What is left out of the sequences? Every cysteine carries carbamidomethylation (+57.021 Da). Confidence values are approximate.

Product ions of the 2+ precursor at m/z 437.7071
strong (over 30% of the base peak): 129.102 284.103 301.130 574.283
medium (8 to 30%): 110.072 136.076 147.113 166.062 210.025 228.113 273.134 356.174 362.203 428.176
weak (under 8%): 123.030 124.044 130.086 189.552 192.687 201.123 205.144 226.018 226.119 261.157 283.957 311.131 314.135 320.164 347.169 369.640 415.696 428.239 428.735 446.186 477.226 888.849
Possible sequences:
#1 YHPDTNK, 0.99
PTMs: none
Molecular formula: C38H55N11O13
Theoretical neutral mass: 873.3981 Da
Precursor error: +1.8 ppm
Bond coverage: 6 of 6
From protein: DnaJ homolog subfamily A member 3, mitochondrial (DNAJA3, Q96EY1)
Position in protein: 120-126
Species: Homo sapiens
Fragment ions:
b2: 301.130
y5: 574.283
y1-H2O: 129.102
a2: 273.134
Imm-H: 110.072
y1: 147.113
y3: 362.203
Imm-Y: 136.076
int PDTN: 428.176
y6++: 356.174
y2: 261.157
y1-NH3: 130.086
y4: 477.226
int PDT: 314.135
y6-H2O++: 347.169

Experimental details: Source organism: Homo sapiens. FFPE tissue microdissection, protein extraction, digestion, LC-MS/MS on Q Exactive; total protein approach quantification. Conditions of this sample: material: colorectal tissue, microdissected cells (FFPE); clinical group: adenoma. Protease: trypsin. The fragments were produced by HCD.